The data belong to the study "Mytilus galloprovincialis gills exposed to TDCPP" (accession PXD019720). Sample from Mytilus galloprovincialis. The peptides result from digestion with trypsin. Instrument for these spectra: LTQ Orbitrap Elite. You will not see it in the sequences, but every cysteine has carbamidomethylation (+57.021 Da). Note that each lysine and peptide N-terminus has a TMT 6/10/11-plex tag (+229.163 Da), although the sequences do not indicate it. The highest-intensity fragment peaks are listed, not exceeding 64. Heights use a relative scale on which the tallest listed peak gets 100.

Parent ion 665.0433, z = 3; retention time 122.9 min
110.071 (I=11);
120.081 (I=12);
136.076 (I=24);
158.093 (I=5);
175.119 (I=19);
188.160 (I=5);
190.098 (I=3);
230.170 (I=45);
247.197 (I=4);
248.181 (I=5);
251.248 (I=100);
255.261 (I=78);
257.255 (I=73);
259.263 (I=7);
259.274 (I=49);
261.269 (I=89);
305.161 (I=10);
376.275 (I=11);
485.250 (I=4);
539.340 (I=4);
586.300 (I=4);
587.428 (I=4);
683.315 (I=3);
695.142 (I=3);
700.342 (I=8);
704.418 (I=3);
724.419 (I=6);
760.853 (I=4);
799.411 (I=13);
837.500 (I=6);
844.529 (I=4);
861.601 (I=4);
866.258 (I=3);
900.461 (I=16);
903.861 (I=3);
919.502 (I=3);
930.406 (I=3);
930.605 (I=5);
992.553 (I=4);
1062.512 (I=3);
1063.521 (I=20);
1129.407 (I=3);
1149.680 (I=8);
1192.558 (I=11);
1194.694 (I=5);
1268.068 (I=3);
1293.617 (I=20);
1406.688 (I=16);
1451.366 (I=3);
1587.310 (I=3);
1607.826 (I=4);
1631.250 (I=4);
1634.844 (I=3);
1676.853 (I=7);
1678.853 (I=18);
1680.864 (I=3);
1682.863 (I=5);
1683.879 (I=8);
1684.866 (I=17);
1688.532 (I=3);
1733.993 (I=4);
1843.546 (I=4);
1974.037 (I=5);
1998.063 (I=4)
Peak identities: y1 175.119 | y3 485.250 | y4 586.300 | y5 700.342 | y6 799.411 | y7 900.461 | y8 1063.521 | y9 1192.558 | y10 1293.617 | y11 1406.688 | b1 587.428 | b4 930.605 | b8^2 704.418 | y1-17 158.093 | y2-17 305.161 | y5-17 683.315 | immonium F 120.081 | immonium Y 136.076 | intact tag 230.170
Possible identities:
- KITEYTVNTYFR | firm, 99%
Molecular formula: C87[13C]8H147N19[15N]2O25 | Explained intensity: 29% | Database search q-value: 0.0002 | Protein: Coiled-coil domain-containing protein 189 (MGAL_10B004396, A0A8B6HFV4) | Organism: Mytilus galloprovincialis | Residues the ladder does not order: Y10-F11